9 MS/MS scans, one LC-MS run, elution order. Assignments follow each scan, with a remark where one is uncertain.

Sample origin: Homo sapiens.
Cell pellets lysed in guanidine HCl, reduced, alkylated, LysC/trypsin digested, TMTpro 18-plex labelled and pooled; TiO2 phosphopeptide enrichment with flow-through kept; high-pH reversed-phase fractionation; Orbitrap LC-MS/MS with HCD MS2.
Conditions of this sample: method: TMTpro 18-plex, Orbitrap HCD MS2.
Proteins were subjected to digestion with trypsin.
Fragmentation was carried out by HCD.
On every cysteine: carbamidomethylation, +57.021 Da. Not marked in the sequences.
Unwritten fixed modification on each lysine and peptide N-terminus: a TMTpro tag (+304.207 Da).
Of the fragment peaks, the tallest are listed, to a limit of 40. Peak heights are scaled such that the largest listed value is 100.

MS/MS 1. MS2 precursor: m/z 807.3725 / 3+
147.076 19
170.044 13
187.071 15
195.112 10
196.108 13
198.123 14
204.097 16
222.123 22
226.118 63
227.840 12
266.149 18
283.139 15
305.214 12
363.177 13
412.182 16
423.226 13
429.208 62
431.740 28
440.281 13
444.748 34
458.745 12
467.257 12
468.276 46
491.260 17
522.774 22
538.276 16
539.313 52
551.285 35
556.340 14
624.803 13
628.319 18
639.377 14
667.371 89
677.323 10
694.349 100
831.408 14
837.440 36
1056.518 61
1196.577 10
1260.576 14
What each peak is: 147.076 (y(1)); 187.071 (y(2)-NH3); 195.112 (internal PP); 198.123 (internal PQ-CO); 204.097 (y(2)); 226.118 (internal PQ); 266.149 (internal PPA); 283.139 (internal PQG); 305.214 (whole tag); 363.177 (internal PQH); 412.182 (y(4)-NH3); 429.208 (y(4)); 440.281 (a(1)); 468.276 (b(1)); 491.260 (internal PPAPQ); 539.313 (b(2)); 628.319 (internal PQHPPA); 639.377 (a(3)); 667.371 (b(3)); 677.323 (y(7)-NH3); 694.349 (y(7)); 831.408 (y(8)); 837.440 (b(5)-H3PO4); 1056.518 (y(10)); 1196.577 (y(12)-CH4SO); 1260.576 (y(12))
Ranking:
  YAQTS(ph)PQGM(ox)PQHPPAPQGQ | 90%
  YAQT(ph)SPQGM(ox)PQHPPAPQGQ | 10%
Bond coverage: 10 of 18 | Cleavage: one end was not made by the enzyme

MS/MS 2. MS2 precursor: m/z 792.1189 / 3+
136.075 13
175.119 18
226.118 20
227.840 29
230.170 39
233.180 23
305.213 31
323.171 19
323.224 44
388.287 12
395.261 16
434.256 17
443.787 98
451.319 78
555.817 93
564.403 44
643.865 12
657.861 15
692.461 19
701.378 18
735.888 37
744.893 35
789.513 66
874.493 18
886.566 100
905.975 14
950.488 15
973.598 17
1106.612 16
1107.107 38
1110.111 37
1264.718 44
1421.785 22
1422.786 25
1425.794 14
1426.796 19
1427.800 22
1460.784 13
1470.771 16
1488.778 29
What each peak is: 226.118 (internal PQ); 305.213 (whole tag); 323.171 (internal PPQ); 395.261 (y(4)(2+)); 434.256 (b(1)); 443.787 (y(5)(2+)); 451.319 (y(1)); 555.817 (b(4)(2+)); 564.403 (y(2)); 657.861 (b(6)(2+)); 692.461 (y(3)); 701.378 (b(7)(2+)); 735.888 (b(8)-H2O(2+)); 744.893 (b(8)(2+)); 789.513 (y(4)); 886.566 (y(5)); 905.975 (b(11)(2+)); 973.598 (y(6)); 1264.718 (y(9)); 1460.784 (a(8)); 1470.771 (b(8)-H2O); 1488.778 (b(8))
Ranking:
  EKEN(deam)GFSSPPQIK | 98%
Bond coverage: 9 of 12

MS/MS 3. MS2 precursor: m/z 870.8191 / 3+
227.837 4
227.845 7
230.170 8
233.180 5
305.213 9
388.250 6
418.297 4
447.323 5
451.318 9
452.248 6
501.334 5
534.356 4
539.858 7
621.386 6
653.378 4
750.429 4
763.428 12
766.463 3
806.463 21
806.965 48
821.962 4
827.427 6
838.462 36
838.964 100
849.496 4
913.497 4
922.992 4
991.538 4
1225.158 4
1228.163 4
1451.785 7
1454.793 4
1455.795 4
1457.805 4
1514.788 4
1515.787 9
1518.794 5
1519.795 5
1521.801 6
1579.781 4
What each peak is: 305.213 (whole tag); 418.297 (b(1)); 451.318 (y(1)); 539.858 (b(4)(2+)); 653.378 (y(3)); 766.463 (y(4)); 922.992 (b(11)(2+))
Ranking:
  LIKN(deam)NASTDYDLSDK | 70%

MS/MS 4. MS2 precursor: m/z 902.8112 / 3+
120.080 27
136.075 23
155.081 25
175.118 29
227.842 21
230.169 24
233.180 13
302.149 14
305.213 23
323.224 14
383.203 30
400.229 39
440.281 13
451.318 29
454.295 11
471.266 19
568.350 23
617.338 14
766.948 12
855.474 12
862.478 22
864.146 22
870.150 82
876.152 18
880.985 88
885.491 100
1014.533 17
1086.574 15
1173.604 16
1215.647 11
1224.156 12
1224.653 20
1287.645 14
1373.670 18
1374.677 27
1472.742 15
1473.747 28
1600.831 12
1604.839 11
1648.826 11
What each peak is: 120.080 (immonium F); 175.118 (y(1)); 302.149 (internal PGF); 305.213 (whole tag); 383.203 (y(4)-NH3); 400.229 (y(4)); 454.295 (b(3)-H3PO4(2+)); 471.266 (y(5)); 568.350 (b(5)-H3PO4(2+)); 617.338 (b(5)(2+)); 885.491 (y(9)); 1014.533 (y(10)); 1373.670 (y(14)); 1374.677 (y(14) isotope); 1472.742 (y(15)); 1473.747 (y(15) isotope)
Ranking:
  KTS(ph)LDVSNSAEPGFLAPGAR selected as M+1 | 70%
  KT(ph)SLDVSNSAEPGFLAPGAR selected as M+1 | 20%

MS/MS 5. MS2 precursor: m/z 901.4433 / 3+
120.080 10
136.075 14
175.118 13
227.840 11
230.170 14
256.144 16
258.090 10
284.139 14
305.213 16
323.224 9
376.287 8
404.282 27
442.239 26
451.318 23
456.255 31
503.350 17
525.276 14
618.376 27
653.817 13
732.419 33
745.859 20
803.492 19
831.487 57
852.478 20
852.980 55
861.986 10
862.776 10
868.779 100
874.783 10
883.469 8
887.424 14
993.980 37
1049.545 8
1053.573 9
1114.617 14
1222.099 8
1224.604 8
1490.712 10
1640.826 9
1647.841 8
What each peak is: 175.118 (y(1)); 256.144 (internal PW-CO); 258.090 (internal PC); 284.139 (internal PW); 305.213 (whole tag); 376.287 (a(1)); 404.282 (b(1)); 442.239 (y(8)(2+)); 456.255 (y(4)); 503.350 (b(2)); 525.276 (y(10)-H2O(2+)); 618.376 (b(3)); 653.817 (y(12)-H2O(2+)); 732.419 (b(5)); 745.859 (y(14)-H3PO4(2+)); 803.492 (a(6)); 831.487 (b(6)); 868.779 (precursor-H3PO4(3+)); 883.469 (y(8)); 887.424 (y(16)-H3PO4(2+)); 993.980 (y(19)-H3PO4(2+)); 1049.545 (y(10)-H2O); 1114.617 (b(8)); 1490.712 (y(14)-H3PO4)
Ranking:
  VVN(deam)GGVPWPS(ph)PCPSPSSRPPSR | 90%
Bond coverage: 9 of 21

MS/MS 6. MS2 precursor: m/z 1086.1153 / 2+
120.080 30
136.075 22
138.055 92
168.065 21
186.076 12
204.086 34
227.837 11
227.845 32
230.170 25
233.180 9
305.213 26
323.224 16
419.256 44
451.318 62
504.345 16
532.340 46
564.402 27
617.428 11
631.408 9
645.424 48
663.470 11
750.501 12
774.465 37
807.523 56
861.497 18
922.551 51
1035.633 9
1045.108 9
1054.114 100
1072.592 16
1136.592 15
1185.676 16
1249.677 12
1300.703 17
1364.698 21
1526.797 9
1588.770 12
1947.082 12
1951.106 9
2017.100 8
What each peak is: 305.213 (whole tag); 419.256 (b(1)); 451.318 (y(1)); 504.345 (a(2)); 532.340 (b(2)); 564.402 (y(2)); 617.428 (a(3)); 645.424 (b(3)); 663.470 (y(3)); 750.501 (y(4)); 774.465 (b(4)); 807.523 (y(5)); 861.497 (b(5)); 922.551 (y(6)); 1035.633 (y(7)); 1054.114 (precursor-CH4SO(2+)); 1072.592 (b(7)-CH4SO); 1136.592 (b(7)); 1185.676 (b(8)-CH4SO); 1249.677 (b(8)); 1300.703 (b(9)-CH4SO); 1364.698 (b(9)); 1526.797 (y(11))
Ranking:
  NLIESM(ox)QIN(deam)GSVLK | 99%
Bond coverage: 12 of 13

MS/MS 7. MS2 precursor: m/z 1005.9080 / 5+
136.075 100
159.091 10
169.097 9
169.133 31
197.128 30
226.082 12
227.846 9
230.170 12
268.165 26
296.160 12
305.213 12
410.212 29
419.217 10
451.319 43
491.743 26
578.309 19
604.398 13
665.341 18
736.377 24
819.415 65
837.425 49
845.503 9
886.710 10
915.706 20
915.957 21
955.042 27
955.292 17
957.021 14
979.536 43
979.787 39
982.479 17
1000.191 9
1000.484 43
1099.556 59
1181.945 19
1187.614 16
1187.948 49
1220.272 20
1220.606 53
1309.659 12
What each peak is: 136.075 (immonium Y); 159.091 (immonium W); 169.097 (internal AP); 169.133 (internal VP-CO); 197.128 (internal VP); 268.165 (internal PVA); 296.160 (internal PPT); 305.213 (whole tag); 451.319 (y(1)); 578.309 (b(3)); 665.341 (b(4)); 736.377 (b(5)); 819.415 (b(6)-H2O); 837.425 (b(6)); 982.479 (b(7)-H2O); 1000.484 (b(7)); 1099.556 (b(8)); 1220.272 (y(26)(3+)); 1220.606 (y(26)(3+) isotope)
Ranking:
  GSESATYVPVAPPTPAWQPEIKPEPAWHDQDETS(ph)SVK selected as M+1 | 25%
  GSESATYVPVAPPTPAWQPEIKPEPAWHDQDETSS(ph)VK selected as M+1 | 20%
  GSESATYVPVAPPTPAWQPEIKPEPAWHDQDET(ph)SSVK selected as M+1 | 10%

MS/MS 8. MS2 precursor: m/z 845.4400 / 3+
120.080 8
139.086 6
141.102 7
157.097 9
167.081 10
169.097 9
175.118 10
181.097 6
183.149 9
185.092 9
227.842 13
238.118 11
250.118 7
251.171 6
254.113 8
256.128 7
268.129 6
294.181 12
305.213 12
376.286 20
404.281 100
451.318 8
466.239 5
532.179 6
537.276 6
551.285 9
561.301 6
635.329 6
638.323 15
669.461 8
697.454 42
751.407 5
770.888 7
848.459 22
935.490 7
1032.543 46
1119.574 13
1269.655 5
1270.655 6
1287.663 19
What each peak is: 120.080 (immonium F); 141.102 (internal PA-CO); 157.097 (internal PS-CO); 167.081 (internal PS-H2O); 169.097 (internal PA); 175.118 (y(1)); 185.092 (internal PS); 238.118 (internal SPA-H2O); 256.128 (internal SPA); 294.181 (internal PPV); 305.213 (whole tag); 376.286 (a(1)); 404.281 (b(1)); 466.239 (y(4)); 537.276 (y(5)); 551.285 (y(11)-H2O(2+)); 635.329 (y(13)-H2O(2+)); 638.323 (y(6)); 669.461 (a(4)); 697.454 (b(4)); 751.407 (y(7)); 770.888 (y(16)-H3PO4(2+)); 848.459 (y(8)); 935.490 (y(9)); 1032.543 (y(10)); 1119.574 (y(11)); 1269.655 (y(13)-H2O); 1270.655 (y(13)-H2O isotope); 1287.663 (y(13))
Ranking:
  VPPVPTS(ph)PSPASPSPITAGSFR selected as M+1 | 50%
  VPPVPTSPS(ph)PASPSPITAGSFR selected as M+1 | 45%

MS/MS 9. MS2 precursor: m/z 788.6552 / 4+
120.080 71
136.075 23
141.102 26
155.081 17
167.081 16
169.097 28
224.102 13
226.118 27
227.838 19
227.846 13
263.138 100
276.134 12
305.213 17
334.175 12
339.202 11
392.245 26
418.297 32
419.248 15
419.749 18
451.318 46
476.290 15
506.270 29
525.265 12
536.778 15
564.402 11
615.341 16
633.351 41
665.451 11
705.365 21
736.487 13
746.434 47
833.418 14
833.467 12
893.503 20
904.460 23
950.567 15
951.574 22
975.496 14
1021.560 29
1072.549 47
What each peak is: 120.080 (immonium F); 141.102 (internal PA-CO); 155.081 (internal PG); 169.097 (internal PA); 226.118 (internal QP); 276.134 (internal FQ); 305.213 (whole tag); 339.202 (internal PQL); 392.245 (b(1)); 506.270 (y(4)); 525.265 (internal PQLAD); 536.778 (y(10)(2+)); 615.341 (b(4)-H2O); 633.351 (b(4)); 705.365 (y(6)); 746.434 (b(5)); 833.418 (y(7)); 893.503 (b(6)); 904.460 (y(8)); 975.496 (y(9)); 1021.560 (b(7)); 1072.549 (y(10))
Ranking:
  SPGSIFQPQLADVS(ph)PGLPAAQAQPSFR selected as M+1 | 90%
Bond coverage: 11 of 26